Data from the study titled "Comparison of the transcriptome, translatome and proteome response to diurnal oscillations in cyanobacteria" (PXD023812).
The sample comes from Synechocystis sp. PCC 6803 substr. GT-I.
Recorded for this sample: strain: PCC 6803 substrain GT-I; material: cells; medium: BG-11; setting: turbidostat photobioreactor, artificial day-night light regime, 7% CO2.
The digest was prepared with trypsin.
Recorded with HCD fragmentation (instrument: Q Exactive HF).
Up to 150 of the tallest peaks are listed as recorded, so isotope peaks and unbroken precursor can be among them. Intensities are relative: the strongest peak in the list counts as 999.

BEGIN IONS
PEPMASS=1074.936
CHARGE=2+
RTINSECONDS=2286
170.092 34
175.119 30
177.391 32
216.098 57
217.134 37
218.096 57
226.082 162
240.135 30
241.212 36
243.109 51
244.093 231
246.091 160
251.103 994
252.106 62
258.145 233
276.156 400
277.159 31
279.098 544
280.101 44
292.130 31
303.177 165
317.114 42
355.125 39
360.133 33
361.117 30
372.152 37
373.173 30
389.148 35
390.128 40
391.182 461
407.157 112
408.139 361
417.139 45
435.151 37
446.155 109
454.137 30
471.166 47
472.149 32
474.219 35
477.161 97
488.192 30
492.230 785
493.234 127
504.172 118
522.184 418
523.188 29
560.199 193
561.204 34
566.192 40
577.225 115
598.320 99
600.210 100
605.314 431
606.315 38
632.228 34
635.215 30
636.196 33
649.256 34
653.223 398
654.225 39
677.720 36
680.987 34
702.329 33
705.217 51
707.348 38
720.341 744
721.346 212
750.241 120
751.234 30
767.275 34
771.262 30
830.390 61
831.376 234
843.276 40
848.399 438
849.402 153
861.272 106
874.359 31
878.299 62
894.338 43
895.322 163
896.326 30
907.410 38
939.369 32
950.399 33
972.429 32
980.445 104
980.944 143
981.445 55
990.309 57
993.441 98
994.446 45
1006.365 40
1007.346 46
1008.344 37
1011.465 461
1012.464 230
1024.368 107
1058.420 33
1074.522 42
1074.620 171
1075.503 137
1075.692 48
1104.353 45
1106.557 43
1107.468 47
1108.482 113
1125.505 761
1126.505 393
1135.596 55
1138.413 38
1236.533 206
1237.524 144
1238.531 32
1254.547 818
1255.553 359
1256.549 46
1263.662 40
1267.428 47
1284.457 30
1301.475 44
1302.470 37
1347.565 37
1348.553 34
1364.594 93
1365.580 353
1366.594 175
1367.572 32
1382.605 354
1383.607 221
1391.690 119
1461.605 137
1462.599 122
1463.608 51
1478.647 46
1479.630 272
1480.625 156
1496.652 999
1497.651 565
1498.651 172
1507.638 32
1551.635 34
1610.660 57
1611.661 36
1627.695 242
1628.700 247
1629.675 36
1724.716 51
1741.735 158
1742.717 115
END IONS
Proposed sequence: DYENMNQENYQDLTDEK, firm, 99%
Mods: none
Chemical formula: C88H129N23O38S
Explained intensity: 80%
Backbone bonds with an ion: 14 of 16
From protein: Slr0582 protein (slr0582, Q55409)
Protein positions: 75-91
Precursor neutral mass: 2147.857 Da
Residues the ladder does not order: D1-Y2, E16-K17
Peak annotations: 1496.652 [y12] | 251.103 [a2] | 1254.547 [y10] | 492.230 [y4] | 1125.505 [y9] | 720.341 [y6] | 1497.651 [y12 iso1] | 279.098 [b2] | 391.182 [y3] | 1011.465 [y8] | 848.399 [y7] | 605.314 [y5] | 522.184 [b4] | 276.156 [y2] | 653.223 [b5] | 1126.505 [y9 iso1] | 408.139 [b3] | 1255.553 [y10 iso1] | 1382.605 [y11] | 1365.580 [y11-17] | 1479.630 [y12-17] | 1628.700 [y13 iso1] | 1627.695 [y13] | 831.376 [y7-17] | 258.145 [y2-18] | 244.093 [int EN] | 1012.464 [y8 iso1] | 1383.607 [y11 iso1] | 721.346 [y6 iso1] | 1236.533 [y10-18] | 1366.594 [y11-17 iso1] | 1498.651 [y12 iso2] | 895.322 [b7] | 226.082 [int EN-18] | 246.091 [int NM] | 1741.735 [y14] | 1480.625 [y12-17 iso1] | 849.402 [y7 iso1] | 493.234 [y4 iso1] | 750.241 [b6-17] | 504.172 [b4-18] | 1108.482 [y9-17] | 407.157 [int YEN] | 1024.368 [b8] | 1364.594 [y11-18] | 878.299 [b7-17] | 252.106 [a2 iso1] | 830.390 [y7-18] | 216.098 [int EN-28] | 1610.660 [y13-17] | 218.096 [int NM-28] | 243.109 [int NQ] | 1724.716 [y14-17] | 1478.647 [y12-18] | 1007.346 [b8-17] | 1256.549 [y10 iso2] | 1301.475 [b10] | 280.101 [b2 iso1] | 390.128 [b3-18] | 1006.365 [b8-18] | 654.225 [b5 iso1] | 606.315 [y5 iso1] | 1138.413 [b9] | 1008.344 [b8-17 iso1] | 372.152 [int NQE] | 1302.470 [b10 iso1] | 1611.661 [y13-17 iso1] | 474.219 [y4-18] | 389.148 [int YEN-18] | 360.133 [int NMN] | 702.329 [y6-18] | 636.196 [b5-17] | 292.130 [int YQ] | 277.159 [y2 iso1] | 1284.457 [b10-17] | 488.192 [int NMNQ] | 635.215 [b5-18] | 896.326 [b7 iso1] | 373.173 [y3-18] | 523.188 [b4 iso1]